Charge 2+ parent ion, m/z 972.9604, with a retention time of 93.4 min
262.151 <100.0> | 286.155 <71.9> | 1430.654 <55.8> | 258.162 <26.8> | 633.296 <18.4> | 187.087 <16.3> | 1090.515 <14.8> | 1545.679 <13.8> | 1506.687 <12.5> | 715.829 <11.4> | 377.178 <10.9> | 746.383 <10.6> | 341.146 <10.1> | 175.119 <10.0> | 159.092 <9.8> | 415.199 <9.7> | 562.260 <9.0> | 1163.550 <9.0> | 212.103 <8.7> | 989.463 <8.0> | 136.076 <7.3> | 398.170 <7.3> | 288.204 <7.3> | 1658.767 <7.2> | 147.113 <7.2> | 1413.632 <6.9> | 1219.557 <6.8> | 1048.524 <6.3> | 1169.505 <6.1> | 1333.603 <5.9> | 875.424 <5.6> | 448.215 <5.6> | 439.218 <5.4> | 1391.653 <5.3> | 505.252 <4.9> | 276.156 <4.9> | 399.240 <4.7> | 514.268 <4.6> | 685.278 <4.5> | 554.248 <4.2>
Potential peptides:
1. FSNRPFALDDLDDYEK [0.90]
Modifications: none; Calculated mass: 1943.8901 Da; Precursor error: +8.3 ppm; Cleavages seen: 7 of 15; Neutral mass: 1943.906 Da
Fragment ions: 136.076 imm Y | 147.113 y1 | 276.156 y2 | 439.218 y3 | 505.252 b4 | 554.248 y4 | 1048.524 b9 | 1163.550 b10 | 1391.653 b12 | 1506.687 b13

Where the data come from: Species of origin: Mus musculus. Conditions of this sample: genotype: wild type. Digestion enzyme: trypsin. Note that fragmentation was by HCD.